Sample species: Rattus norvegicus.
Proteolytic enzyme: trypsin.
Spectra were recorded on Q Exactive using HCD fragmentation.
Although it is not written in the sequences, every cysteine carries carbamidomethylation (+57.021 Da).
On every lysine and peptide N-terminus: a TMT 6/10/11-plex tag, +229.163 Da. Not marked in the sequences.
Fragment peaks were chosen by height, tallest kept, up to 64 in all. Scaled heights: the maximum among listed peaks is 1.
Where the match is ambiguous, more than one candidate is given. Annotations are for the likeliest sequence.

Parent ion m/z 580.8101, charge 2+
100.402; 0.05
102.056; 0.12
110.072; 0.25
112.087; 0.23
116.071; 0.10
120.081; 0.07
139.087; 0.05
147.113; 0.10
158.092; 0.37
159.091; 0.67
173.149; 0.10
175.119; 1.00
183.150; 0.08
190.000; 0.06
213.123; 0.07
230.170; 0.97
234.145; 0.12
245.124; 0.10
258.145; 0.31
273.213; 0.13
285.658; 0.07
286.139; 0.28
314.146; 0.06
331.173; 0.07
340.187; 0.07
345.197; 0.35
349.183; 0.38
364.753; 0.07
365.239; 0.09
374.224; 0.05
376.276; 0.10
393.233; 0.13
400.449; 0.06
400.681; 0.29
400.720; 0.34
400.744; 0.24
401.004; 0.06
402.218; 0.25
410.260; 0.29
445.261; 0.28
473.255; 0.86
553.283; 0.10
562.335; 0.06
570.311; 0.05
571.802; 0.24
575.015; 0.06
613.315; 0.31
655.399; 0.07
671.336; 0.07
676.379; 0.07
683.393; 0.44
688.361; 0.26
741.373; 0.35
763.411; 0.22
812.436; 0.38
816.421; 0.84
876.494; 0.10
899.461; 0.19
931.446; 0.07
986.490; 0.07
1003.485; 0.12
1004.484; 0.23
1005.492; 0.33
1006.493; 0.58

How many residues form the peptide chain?
Peptide length = 9 residues.

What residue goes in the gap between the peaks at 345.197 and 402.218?
A gap of 57.021 fits glycine (G), residue mass 57.021.

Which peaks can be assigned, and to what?
- y1+, 175.119
- y3+, 349.183
- y6+, 688.361
- y8+, 816.421
- b1+, 345.197
- b2+, 402.218
- b3+, 473.255
- b4+, 570.311
- b5+, 683.393
- b6+, 812.436
- b7+, 899.461
- y1-NH3+, 158.092
- y2-NH3+, 245.124
- y3-H2O+, 331.173
- y6-NH3+, 671.336
- a2+, 374.224
- a3+, 445.261
- a5+, 655.399
- p-H2O++, 571.802
- int(PLE), 340.187
- E immonium, 102.056
- R-NH3 immonium, 112.087
- cleaved tag, 230.170

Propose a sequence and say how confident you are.
1. DGAPLESSR (99%)